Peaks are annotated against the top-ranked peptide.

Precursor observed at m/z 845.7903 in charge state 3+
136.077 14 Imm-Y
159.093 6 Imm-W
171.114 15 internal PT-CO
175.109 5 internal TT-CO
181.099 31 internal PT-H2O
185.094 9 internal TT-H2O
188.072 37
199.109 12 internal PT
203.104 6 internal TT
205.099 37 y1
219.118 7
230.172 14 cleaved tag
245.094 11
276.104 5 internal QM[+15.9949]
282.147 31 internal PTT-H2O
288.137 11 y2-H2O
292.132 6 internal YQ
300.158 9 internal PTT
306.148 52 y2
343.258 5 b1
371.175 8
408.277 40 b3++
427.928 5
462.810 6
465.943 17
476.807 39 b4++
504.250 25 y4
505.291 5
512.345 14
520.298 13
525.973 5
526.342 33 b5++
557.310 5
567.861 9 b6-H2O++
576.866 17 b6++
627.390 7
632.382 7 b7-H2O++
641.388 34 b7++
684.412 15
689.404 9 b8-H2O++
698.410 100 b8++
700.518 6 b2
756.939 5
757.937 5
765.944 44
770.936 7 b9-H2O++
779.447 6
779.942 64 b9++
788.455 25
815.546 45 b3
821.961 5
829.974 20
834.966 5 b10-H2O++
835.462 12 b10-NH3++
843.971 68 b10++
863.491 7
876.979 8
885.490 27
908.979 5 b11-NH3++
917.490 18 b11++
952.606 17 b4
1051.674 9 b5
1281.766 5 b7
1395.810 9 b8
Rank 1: [+229.1629]-IK[+229.1629]DHVTENYQM[+15.9949]VVPTTW - 0.99
Modifications: a TMT 6/10/11-plex tag on the N-terminus, a TMT 6/10/11-plex tag on K2 and oxidation on M11 | Calculated monoisotopic mass: 2534.3245 Da | Mass error: +9.7 ppm | Intensity explained: 74% | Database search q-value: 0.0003 | Residues the ladder does not order: P14-T15

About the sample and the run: The sample analysed here came from Desulfitobacterium hafniense DCB-2. enzyme=trypsin. For these measurements the instrument was Orbitrap Fusion Lumos and fragmentation was done by HCD.